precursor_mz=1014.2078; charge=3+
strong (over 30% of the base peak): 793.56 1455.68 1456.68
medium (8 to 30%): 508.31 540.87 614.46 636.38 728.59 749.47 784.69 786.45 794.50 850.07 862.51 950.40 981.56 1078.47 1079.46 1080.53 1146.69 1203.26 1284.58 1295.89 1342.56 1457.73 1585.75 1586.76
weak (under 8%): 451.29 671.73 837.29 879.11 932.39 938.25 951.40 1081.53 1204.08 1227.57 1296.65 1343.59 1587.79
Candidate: [TMTpro]-VLC[Carbamidomethyl]QGFAFDIPGFYDSGLLQGK[TMTpro], fairly high, 90%
PTMs: a TMTpro tag on the N-terminus, carbamidomethylation on C3 and a TMTpro tag on K22; Formula: C129[13C]14H216N28[15N]4O38S; Mass error: -0.3 ppm; Protein: Ribosyldihydronicotinamide dehydrogenase [quinone] (NQO2, P16083); Residues: 120-141; Organism: Homo sapiens
Peak identities: 451.29 is y1, 508.31 is y2, 540.87 is b7++, 614.46 is b8++, 636.38 is y3, 671.73 is b9++, 728.59 is b10++, 749.47 is y4, 793.56 is y12++, 850.07 is y13++, 862.51 is y5, 879.11 is b13++, 1080.53 is b7, 1081.53 is b7 isotope, 1146.69 is b18++, 1203.26 is b19++, 1227.57 is b8, 1284.58 is y9, 1295.89 is b21++, 1342.56 is b9, 1343.59 is b9 isotope, 1455.68 is b10, 1456.68 is b10 isotope, 1585.75 is y12, 1586.76 is y12 isotope

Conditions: The analysed material came from Homo sapiens. Recorded for this sample: material: retina (macular punch inferior to fovea); mixed in multiplex: post-mortem interval 12 h and 18 h, 7 donors; fraction: high pH fraction 34% acetonitrile. Enzymatic digestion was performed using trypsin. Tandem mass spectra were obtained on Orbitrap Eclipse by means of CID fragmentation. MS2 resolution: low (0.5 m/z tolerance).